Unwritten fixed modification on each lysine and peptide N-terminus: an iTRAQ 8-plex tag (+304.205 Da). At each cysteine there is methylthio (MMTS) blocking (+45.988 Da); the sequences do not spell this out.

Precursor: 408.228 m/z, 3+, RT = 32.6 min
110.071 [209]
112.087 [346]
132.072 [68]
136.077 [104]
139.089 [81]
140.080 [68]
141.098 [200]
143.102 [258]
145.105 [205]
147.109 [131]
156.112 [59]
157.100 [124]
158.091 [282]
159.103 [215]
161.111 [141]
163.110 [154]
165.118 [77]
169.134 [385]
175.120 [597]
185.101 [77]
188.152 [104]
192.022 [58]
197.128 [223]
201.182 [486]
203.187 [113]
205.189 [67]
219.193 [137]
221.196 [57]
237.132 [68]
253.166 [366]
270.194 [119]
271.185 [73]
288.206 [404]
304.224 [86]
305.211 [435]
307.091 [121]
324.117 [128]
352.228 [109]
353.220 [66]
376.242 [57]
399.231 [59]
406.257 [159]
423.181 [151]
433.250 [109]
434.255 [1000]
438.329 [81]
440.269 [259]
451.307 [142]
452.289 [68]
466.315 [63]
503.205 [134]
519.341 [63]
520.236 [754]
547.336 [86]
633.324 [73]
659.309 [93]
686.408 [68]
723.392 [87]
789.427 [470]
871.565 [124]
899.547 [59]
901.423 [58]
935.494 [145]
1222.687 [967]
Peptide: EIRPVCR
Reliability: confident, 99%
Chemical formula: C44[13C]7H91N16[15N]O13S2; Share of listed intensity explained: 43%; Cleavages seen: 6 of 6; Protein match: Spliceosome RNA helicase DDX39B (DDX39B, Q13838); Protein positions: 234-240; Protein's organism: Homo sapiens; Precursor neutral mass: 1221.662 Da; Order not fixed by the main ion series: none
Fragment ions: Imm-R-NH3 (112.087), y1-NH3 (158.091), y1 (175.120), intact tag (305.211), y2-NH3 (307.091), y2 (324.117), b3++ (352.228), a1 (406.257), y3 (423.181), b1 (434.255), internal-IRPV (466.315), y4-NH3 (503.205), a2 (519.341), y4 (520.236), b2 (547.336), y5-NH3 (659.309), b3-NH3 (686.408), y6 (789.427), a5 (871.565), b5 (899.547)

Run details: This sample is of Homo sapiens origin. Experimental condition: strain: Calu-3; material: cells. The digestion used trypsin. Recorded on TripleTOF 5600.